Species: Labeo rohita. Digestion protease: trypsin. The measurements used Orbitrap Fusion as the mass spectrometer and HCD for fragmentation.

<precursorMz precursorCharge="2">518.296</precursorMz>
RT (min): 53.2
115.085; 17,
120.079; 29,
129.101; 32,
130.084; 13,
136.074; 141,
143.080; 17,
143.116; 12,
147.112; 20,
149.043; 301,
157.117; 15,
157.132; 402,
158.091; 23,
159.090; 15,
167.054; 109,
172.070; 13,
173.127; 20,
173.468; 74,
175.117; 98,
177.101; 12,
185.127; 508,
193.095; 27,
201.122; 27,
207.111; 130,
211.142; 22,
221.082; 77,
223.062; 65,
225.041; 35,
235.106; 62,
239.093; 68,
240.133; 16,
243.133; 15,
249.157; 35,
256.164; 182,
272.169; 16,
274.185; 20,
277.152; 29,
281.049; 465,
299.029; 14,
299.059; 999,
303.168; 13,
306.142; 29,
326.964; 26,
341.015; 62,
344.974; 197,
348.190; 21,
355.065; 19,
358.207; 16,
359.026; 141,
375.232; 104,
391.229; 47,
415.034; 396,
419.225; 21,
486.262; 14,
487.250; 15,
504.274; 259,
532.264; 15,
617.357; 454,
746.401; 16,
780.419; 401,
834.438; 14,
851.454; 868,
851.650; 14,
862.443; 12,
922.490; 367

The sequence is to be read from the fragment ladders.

The precursor m/z of 518.296 at charge 2+ translates to a neutral mass of 1034.577 Da.

y ladder, starting at 19.018 for water plus a proton, read from the C-terminus:
y1 175.117: +156.099 = R
y2 274.185: +99.068 = V
y3 375.232: +101.047 = T
y4 504.274: +129.042 = E
y5 617.357: +113.083 = L/I
y6 780.419: +163.062 = Y
y7 851.454: +71.035 = A
y8 922.490: +71.036 = A
Whole peptide (MH+) minus the last y ion: 113.09 = L/I

b series, read from the N-terminus, starting from a proton (1.007):
b2 185.127: +184.120 = possibly A + L/I
b3 256.164: +71.037 = A
b4 419.225: +163.061 = Y

The peptide that matches is LAAYLETVR, with a calculated mass of 1034.576 Da. The masses do not tell L from I, so that choice is not read from the ladders.

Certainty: 99%
Peak annotations: [(851.454, "y7"), (185.127, "b2"), (617.357, "y5"), (157.132, "a2"), (780.419, "y6"), (922.490, "y8"), (504.274, "y4"), (256.164, "b3"), (136.074, "Imm-Y"), (207.111, "int. AY-CO"), (375.232, "y3"), (175.117, "y1"), (235.106, "int. AY"), (391.229, "a4"), (249.157, "int. YL-CO"), (277.152, "int. YL"), (306.142, "int. AAY"), (201.122, "int. TV"), (158.091, "y1-NH3"), (348.190, "int. AYL"), (419.225, "b4"), (173.127, "int. TV-CO"), (274.185, "y2"), (115.085, "int. AA-CO"), (143.080, "int. AA"), (358.207, "y3-NH3"), (243.133, "int. LE"), (487.250, "y4-NH3"), (486.262, "y4-H2O")]